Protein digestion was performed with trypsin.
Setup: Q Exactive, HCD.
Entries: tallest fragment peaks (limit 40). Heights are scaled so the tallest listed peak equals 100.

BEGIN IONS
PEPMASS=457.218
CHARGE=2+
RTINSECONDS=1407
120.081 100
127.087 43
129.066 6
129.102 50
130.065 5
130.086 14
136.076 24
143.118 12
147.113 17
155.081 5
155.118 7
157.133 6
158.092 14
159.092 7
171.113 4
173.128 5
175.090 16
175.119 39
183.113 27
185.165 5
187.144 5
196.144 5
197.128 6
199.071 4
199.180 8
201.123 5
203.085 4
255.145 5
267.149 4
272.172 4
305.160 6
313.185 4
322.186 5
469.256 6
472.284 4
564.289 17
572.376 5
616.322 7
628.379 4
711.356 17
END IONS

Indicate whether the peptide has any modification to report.
No, none to report.

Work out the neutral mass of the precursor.
With 1.00728 as the proton mass, (m/z − 1.00728) × 2 = 912.421 Da.

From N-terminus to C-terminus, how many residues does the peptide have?
8 residues in total.

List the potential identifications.
AMFGANFR
Conf.: 0.90

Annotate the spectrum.
120.081 Imm-F; 129.066 GA internal; 158.092 y1-NH3; 175.090 a2; 175.119 y1; 203.085 b2; 305.160 y2-NH3; 322.186 y2; 564.289 y5; 711.356 y6

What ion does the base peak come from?
Assignment for m/z 120.081: Imm-F, i.e. the immonium ion of phenylalanine.